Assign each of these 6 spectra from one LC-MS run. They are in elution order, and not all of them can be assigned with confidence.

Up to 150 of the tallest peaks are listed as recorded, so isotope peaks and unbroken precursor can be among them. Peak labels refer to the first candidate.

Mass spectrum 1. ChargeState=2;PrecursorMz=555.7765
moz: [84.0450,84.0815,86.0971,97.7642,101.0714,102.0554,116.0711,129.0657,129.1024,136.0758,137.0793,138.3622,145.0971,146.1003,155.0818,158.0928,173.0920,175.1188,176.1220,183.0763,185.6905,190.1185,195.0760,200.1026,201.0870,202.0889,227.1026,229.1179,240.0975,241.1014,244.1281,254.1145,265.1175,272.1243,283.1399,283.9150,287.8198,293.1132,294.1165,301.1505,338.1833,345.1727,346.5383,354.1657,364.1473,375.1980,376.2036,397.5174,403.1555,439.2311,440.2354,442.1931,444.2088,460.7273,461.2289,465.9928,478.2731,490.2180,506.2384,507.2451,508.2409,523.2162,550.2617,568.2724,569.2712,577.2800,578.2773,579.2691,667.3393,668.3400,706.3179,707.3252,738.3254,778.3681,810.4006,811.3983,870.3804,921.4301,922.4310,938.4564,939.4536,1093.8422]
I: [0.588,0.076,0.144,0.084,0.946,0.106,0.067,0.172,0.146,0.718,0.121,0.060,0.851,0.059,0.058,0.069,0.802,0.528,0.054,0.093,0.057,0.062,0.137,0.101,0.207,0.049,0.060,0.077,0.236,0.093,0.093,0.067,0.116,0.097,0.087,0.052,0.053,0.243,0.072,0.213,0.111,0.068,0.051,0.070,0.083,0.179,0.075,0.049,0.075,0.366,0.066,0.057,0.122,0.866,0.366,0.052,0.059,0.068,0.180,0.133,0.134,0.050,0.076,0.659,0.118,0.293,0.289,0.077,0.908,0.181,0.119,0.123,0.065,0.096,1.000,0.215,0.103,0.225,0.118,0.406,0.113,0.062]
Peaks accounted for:
84.0450 → imm(E-H2O)
86.0971 → imm(L/I)
101.0714 → imm(Q)
102.0554 → imm(E)
136.0758 → imm(Y)
137.0793 → imm(Y) M+1
145.0971 → a2
146.1003 → a2 M+1
155.0818 → b2-H2O
158.0928 → y1-NH3
173.0920 → b2
175.1188 → y1
176.1220 → y1 M+1
265.1175 → internal-TY
283.1399 → b3-H2O
301.1505 → b3
338.1833 → y2
439.2311 → y3
440.2354 → y3 M+1
460.7273 → y7-H2O 2+
461.2289 → y7-H2O 2+ M+1
507.2451 → internal-LETY
550.2617 → y4-H2O
568.2724 → y4
569.2712 → y4 M+1
810.4006 → y6
811.3983 → y6 M+1
921.4301 → y7-NH3
922.4310 → y7-NH3 M+1
938.4564 → y7
939.4536 → y7 M+1
Peptide candidates:
- ATQELETYR (confidence 70%)
- ATEQLETYR (confidence 5%)
Precursor neutral mass: 1109.538 Da

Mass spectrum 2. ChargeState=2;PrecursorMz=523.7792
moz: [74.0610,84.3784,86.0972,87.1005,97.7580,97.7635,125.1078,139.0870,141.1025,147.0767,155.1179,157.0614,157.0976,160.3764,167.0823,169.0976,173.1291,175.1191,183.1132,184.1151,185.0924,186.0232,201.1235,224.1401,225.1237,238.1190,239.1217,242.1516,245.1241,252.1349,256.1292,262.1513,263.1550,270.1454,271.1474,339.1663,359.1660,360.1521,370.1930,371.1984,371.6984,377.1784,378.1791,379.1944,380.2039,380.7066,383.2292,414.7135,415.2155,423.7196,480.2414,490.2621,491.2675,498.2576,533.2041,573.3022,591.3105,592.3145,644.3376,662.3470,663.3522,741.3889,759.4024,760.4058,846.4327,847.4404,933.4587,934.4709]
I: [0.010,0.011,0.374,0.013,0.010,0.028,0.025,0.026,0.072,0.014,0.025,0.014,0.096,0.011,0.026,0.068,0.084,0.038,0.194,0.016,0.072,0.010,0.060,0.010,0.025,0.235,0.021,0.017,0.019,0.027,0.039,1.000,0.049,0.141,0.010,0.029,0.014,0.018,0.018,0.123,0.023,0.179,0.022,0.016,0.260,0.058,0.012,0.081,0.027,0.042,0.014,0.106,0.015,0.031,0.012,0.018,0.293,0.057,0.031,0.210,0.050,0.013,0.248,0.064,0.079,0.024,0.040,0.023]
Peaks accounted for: none
Peptide candidates: no peptide assigned
Precursor neutral mass: 1045.544 Da

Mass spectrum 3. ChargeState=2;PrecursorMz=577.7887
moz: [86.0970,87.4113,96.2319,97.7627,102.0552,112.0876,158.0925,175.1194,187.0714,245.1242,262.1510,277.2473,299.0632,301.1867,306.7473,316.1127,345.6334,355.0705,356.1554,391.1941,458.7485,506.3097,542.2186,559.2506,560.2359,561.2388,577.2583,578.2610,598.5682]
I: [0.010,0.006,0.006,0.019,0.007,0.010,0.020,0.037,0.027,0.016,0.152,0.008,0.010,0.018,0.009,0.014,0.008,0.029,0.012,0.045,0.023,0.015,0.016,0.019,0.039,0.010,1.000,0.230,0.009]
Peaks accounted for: none
Peptide candidates: no reliable match
Precursor neutral mass: 1153.563 Da

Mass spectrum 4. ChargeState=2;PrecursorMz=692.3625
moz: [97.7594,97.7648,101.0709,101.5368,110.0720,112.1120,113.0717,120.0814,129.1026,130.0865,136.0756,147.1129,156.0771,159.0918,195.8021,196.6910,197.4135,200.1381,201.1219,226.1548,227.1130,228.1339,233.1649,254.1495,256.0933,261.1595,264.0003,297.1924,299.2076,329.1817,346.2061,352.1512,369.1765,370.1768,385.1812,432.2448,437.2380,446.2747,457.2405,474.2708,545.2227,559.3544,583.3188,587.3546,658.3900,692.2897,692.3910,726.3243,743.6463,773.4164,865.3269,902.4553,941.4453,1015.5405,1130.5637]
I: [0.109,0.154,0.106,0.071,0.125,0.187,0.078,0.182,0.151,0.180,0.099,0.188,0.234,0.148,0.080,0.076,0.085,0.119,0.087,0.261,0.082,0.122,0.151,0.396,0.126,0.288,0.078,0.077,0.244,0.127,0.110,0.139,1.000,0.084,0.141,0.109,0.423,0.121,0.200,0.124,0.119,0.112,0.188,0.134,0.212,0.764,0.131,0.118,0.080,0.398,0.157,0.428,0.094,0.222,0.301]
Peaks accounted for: none
Peptide candidates: no confident match
Precursor neutral mass: 1382.710 Da

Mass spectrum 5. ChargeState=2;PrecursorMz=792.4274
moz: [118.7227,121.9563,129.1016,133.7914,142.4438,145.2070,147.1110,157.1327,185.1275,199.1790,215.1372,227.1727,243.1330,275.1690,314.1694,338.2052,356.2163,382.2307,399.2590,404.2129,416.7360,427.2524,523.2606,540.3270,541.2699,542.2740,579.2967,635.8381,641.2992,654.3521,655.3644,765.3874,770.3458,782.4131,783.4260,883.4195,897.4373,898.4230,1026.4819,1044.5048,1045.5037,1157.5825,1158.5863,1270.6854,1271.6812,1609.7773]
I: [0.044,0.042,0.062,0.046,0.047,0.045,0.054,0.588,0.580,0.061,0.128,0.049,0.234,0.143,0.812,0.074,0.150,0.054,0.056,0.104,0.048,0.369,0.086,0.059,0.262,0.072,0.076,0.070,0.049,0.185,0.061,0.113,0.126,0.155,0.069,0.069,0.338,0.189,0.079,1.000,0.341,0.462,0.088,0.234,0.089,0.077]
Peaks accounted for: none
Peptide candidates: unassigned
Precursor neutral mass: 1582.840 Da

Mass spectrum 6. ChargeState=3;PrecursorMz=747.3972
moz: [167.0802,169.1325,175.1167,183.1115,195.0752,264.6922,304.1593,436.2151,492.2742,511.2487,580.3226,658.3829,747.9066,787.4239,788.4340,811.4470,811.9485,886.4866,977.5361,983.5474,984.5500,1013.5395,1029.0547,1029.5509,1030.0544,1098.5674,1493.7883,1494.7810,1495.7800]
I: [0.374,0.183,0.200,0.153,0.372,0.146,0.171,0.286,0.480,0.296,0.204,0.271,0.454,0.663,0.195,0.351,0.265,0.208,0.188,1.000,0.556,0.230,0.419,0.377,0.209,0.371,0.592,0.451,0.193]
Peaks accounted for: none
Peptide candidates: unassigned
Precursor neutral mass: 2239.170 Da

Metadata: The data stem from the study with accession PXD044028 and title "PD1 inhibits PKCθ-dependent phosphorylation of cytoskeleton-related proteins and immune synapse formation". This one is from Homo sapiens. Sample details: material: primary CD4 T cells; extract: anti-PKCθ immunoprecipitation. The enzyme used for digestion was trypsin.